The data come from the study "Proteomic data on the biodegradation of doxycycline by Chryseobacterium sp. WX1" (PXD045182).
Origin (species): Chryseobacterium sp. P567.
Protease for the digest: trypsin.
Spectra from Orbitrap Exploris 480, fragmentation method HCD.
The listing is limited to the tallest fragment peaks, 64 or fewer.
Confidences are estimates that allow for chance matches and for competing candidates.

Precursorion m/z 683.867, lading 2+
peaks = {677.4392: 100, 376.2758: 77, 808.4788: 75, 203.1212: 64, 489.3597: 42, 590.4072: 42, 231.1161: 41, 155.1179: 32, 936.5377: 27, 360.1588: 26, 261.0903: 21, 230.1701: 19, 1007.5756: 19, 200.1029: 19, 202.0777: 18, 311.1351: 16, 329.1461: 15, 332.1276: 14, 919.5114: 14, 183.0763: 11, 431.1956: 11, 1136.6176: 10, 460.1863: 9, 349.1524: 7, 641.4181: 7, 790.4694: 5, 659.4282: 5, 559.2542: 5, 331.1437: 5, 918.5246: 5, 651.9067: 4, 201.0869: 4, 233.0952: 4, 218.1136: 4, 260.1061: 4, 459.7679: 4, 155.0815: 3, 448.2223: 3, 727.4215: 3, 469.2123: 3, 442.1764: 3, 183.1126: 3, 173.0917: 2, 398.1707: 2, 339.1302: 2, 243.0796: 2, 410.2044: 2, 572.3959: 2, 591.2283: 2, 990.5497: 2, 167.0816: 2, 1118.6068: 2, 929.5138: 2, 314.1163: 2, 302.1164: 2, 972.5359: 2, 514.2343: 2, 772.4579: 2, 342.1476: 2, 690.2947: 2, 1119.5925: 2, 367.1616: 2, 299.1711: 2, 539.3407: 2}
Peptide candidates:
1. VMEAQMSTIK[+229.1629], 99%
PTMs: a TMT 6/10/11-plex tag on K10
Formula: C55[13C]4H104N13[15N]O18S2
Monoisotopic mass: 1365.7199 Da
Explained intensity: 86%
Bond coverage: 8 of 9
Order not fixed by the main ion series: V1-M2
Matched peaks:
173.09 internal-EA-CO
183.08 internal-EA-H2O
200.10 internal-AQ
201.09 internal-EA
203.12 a2
230.17 tag ion
231.12 b2
233.10 internal-ME-CO
243.08 internal-ME-H2O
260.11 internal-QM
261.09 internal-ME
311.14 internal-EAQ-H2O
314.12 internal-MEA-H2O
329.15 internal-EAQ
331.14 internal-AQM
332.13 internal-MEA
342.15 b3-H2O
360.16 b3
376.28 y1
431.20 b4
459.77 y6-H2O 2+
460.19 internal-MEAQ
489.36 y2
559.25 b5
572.40 y3-H2O
590.41 y3
659.43 y4-H2O
677.44 y4
690.29 b6
790.47 y5-H2O
808.48 y5
918.52 y6-H2O
919.51 y6-NH3
936.54 y6
990.55 y7-NH3
1007.58 y7
1118.61 y8-H2O
1119.59 y8-NH3
1136.62 y8